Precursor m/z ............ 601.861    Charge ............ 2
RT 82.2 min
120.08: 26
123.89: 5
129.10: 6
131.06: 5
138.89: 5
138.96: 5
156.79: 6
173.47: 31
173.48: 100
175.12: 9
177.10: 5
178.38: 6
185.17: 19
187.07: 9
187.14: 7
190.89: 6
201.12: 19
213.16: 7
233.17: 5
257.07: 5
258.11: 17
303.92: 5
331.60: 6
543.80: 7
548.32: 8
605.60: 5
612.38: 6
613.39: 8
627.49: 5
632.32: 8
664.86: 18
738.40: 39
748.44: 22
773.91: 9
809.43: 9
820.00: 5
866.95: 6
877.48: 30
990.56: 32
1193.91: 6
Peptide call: VLIESLPYLR
Assignment confidence: very high, 99%
PTMs: none
Backbone bonds with an ion: 5 of 9
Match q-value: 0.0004
Protein match: Acetylglutamate kinase (argB, Q72C18)
Location: 13-22
Taxon: Nitratidesulfovibrio vulgaris
Measured neutral mass: 1201.707 Da
Fragment annotation:
120.08: 26 "none"
123.89: 5 "none"
129.10: 6 "none"
131.06: 5 "none"
138.89: 5 "none"
138.96: 5 "none"
156.79: 6 "none"
173.47: 31 "none"
173.48: 100 "none"
175.12: 9 "y1"
177.10: 5 "none"
178.38: 6 "none"
185.17: 19 "a2"
187.07: 9 "none"
187.14: 7 "none"
190.89: 6 "none"
201.12: 19 "none"
213.16: 7 "b2"
233.17: 5 "none"
257.07: 5 "none"
258.11: 17 "none"
303.92: 5 "none"
331.60: 6 "none"
543.80: 7 "none"
548.32: 8 "y4"
605.60: 5 "none"
612.38: 6 "none"
613.39: 8 "none"
627.49: 5 "none"
632.32: 8 "none"
664.86: 18 "none"
738.40: 39 "none"
748.44: 22 "y6"
773.91: 9 "none"
809.43: 9 "none"
820.00: 5 "none"
866.95: 6 "none"
877.48: 30 "y7"
990.56: 32 "y8"
1193.91: 6 "none"

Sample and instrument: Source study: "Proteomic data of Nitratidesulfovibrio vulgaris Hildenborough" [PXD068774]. The sample was sourced from Nitratidesulfovibrio vulgaris str. Hildenborough. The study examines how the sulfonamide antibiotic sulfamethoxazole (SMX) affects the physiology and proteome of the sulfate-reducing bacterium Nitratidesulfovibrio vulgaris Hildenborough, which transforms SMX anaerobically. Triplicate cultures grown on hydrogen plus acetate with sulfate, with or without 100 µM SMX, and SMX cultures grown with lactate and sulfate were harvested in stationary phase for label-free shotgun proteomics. The sample: strain: Hildenborough DSM 644; material: whole cell pellet; treatment: no sulfamethoxazole; dose: 0 µM; medium: hydrogen, acetate, sulfate; time: day 31, late stationary phase; extract: tryptic digest of crude extract. enzyme=trypsin. For these measurements the instrument was Orbitrap Fusion and fragmentation was done by HCD.